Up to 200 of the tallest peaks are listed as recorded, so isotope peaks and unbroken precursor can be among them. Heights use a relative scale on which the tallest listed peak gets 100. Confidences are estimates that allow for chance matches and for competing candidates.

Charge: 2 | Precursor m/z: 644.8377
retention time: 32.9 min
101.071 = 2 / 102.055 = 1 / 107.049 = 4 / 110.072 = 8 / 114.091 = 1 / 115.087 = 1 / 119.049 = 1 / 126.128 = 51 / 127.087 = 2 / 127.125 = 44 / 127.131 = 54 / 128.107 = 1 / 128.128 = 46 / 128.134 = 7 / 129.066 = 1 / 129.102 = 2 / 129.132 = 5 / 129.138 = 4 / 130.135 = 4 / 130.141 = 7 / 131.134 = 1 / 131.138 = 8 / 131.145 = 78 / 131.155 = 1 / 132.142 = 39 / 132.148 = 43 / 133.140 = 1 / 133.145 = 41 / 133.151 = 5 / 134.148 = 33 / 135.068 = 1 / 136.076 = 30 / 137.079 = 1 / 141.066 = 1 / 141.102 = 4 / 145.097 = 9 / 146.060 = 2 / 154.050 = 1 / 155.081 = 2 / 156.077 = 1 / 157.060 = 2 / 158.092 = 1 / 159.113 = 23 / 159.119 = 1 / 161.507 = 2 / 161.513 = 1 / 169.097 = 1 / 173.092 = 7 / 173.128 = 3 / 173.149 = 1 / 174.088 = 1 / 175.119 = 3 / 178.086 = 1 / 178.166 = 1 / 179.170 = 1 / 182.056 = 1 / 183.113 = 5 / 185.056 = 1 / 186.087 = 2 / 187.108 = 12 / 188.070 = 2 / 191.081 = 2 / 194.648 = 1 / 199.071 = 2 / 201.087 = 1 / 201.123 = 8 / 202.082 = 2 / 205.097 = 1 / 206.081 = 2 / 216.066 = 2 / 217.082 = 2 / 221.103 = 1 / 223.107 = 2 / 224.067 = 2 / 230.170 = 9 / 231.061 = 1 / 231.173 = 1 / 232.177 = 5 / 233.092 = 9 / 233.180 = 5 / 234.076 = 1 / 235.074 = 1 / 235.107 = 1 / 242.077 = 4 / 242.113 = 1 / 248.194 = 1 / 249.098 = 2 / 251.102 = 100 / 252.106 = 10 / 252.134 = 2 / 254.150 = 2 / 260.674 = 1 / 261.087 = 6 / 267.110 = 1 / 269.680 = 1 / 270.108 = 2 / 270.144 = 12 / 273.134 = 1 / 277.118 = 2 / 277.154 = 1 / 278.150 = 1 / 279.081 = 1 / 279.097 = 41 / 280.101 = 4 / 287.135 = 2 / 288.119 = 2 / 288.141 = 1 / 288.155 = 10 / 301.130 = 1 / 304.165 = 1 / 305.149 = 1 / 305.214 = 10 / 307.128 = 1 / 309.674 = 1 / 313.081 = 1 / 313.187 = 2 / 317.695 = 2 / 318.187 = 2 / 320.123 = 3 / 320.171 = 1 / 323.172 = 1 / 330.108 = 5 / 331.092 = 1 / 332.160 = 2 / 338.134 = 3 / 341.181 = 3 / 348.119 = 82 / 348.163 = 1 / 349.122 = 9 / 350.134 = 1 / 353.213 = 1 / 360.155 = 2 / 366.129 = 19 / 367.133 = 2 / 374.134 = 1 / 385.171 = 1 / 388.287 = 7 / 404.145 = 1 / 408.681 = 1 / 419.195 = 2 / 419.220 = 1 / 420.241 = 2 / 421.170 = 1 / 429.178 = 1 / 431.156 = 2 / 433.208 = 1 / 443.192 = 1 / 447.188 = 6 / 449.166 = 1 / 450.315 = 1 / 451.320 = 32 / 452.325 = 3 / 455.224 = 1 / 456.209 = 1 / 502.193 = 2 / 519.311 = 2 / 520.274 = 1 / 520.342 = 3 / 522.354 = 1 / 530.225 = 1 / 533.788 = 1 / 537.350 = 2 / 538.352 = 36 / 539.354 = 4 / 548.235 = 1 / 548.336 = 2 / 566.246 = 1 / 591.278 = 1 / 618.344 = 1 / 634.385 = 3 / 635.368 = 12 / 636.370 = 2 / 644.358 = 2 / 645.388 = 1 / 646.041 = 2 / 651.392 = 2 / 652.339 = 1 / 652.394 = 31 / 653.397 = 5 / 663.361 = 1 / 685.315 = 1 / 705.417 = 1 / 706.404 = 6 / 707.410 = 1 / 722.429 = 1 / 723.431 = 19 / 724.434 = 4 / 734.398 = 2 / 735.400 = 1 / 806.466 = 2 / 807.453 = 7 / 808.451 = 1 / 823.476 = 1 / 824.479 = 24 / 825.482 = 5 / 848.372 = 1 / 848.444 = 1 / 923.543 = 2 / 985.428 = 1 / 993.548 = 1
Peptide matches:
  DYSVTANSK[+304.2071] (near certain, 99%)
Matched intensity: 83%
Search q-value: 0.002
From protein: L-lactate dehydrogenase B chain (LDHB, P07195)
Residues: 83-91
Species: Homo sapiens
Observed mass: 1287.661 Da
Order not fixed by the main ion series: D1-Y2
Peaks accounted for: 126.128: tag reporter, 127.125: tag reporter, 127.131: tag reporter, 128.128: tag reporter, 128.134: tag reporter, 129.132: tag reporter, 129.138: tag reporter, 130.135: tag reporter, 130.141: tag reporter, 131.134: tag reporter, 131.138: tag reporter, 131.145: tag reporter, 132.142: tag reporter, 132.148: tag reporter, 133.140: tag reporter, 133.145: tag reporter, 133.151: tag reporter, 134.148: tag reporter, 136.076: immonium Y, 137.079: immonium Y 13C, 145.097: internal TA-28, 155.081: internal TA-18, 158.092: internal AN-28, 159.113: internal SV-28, 169.097: internal SV-18, 173.092: internal TA, 173.128: internal VT-28, 174.088: internal NS-28, 183.113: internal VT-18, 186.087: internal AN, 187.108: internal SV, 201.123: internal VT, 202.082: internal NS, 251.102: a2, 252.106: a2 13C, 261.087: b2-18, 270.144: internal SVT-18, 279.097: b2, 280.101: b2 13C, 287.135: internal TAN, 288.141: internal TAN 13C, 288.155: internal SVT, 305.214: intact tag, 338.134: a3, 348.119: b3-18, 349.122: b3-18 13C, 353.213: y4-18(2+), 366.129: b3, 367.133: b3 13C, 447.188: b4-18, 451.320: y1, 452.325: y1 13C, 520.342: y2-18, 538.352: y2, 539.354: y2 13C, 548.235: b5-18, 566.246: b5, 634.385: y3-18, 635.368: y3-17, 636.370: y3-17 13C, 652.394: y3, 653.397: y3 13C, 705.417: y4-18, 706.404: y4-17, 707.410: y4-17 13C, 723.431: y4, 724.434: y4 13C, 806.466: y5-18, 807.453: y5-17, 808.451: y5-17 13C, 824.479: y5, 825.482: y5 13C, 923.543: y6, 993.548: y7-17

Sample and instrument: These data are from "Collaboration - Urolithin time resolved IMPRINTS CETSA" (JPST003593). Material from Homo sapiens was analysed. The sample: strain: HEK293; material: cells; fraction: 2. Proteolysis: trypsin. Spectra were acquired by HCD fragmentation; the instrument was Q Exactive.